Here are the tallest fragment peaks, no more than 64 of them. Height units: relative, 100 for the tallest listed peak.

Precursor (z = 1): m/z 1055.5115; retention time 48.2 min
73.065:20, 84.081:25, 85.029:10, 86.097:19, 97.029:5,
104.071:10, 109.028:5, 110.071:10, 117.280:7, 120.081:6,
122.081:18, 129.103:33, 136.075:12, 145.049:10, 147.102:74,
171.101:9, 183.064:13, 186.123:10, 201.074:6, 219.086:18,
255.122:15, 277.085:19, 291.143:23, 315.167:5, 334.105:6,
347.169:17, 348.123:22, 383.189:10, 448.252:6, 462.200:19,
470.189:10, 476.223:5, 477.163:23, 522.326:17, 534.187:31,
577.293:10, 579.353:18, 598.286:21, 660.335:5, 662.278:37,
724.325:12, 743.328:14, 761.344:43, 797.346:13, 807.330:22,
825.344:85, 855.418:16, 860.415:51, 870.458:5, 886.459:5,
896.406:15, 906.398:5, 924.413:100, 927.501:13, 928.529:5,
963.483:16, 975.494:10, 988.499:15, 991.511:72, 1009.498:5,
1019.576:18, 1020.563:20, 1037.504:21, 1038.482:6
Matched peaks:
* 924.413 = b8
* 825.344 = b7
* 991.511 = parent-CH4SO
* 860.415 = b8-CH4SO
* 761.344 = b7-CH4SO
* 662.278 = b6
* 534.187 = b5
* 84.081 = K-NH3 immonium
* 477.163 = b4
* 348.123 = b3
* 807.330 = b7-H2O
* 1037.504 = parent-H2O
* 598.286 = b6-CH4SO
* 462.200 = int M[Oxidation]EGK
* 86.097 = L/I immonium
* 579.353 = y5
* 522.326 = y4
* 855.418 = y7
* 797.346 = a7
* 136.075 = Y immonium
* 470.189 = b5-CH4SO
* 1038.482 = parent-NH3
* 334.105 = int M[Oxidation]EG
* 448.252 = int GKYV
* 906.398 = b8-H2O
* 315.167 = int EGK
Likeliest peptide: AEM[Oxidation]EGKYVI
How sure: 99%
Modifications: oxidation on M3
Molecular formula: C46H74N10O16S
Monoisotopic mass: 1054.5005 Da
Precursor mass error: +3.5 ppm
Backbone bonds with an ion: 7 of 8
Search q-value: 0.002
Protein match: Uncharacterized protein C19orf47 (C19orf47, Q8N9M1)
Protein's organism: Homo sapiens
Precursor neutral mass: 1054.504 Da

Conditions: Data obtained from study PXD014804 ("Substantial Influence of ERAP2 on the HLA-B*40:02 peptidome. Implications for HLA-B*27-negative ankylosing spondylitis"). Taxonomy: Homo sapiens. The study asks how the aminopeptidase ERAP2 shapes the peptide repertoire presented by HLA-B*40:02, an MHC class I allele linked to ankylosing spondylitis. HLA-B*40:02-bound peptides from wild-type and CRISPR ERAP2-knockout C1R-B*40:02 transfectant cells were compared by label-free quantitative LC-MS/MS, with three independent preparations per cell line. Conditions of this sample: strain: HMy2.C1R transfected with HLA-B*40:02; material: B lymphoblastoid cells; extract: HLA class I-bound peptides (W6/32 immunoaffinity, acid elution). Digestion protocol: none (no protease). The peptide ions were fragmented by HCD; the mass spectrometer was Q Exactive.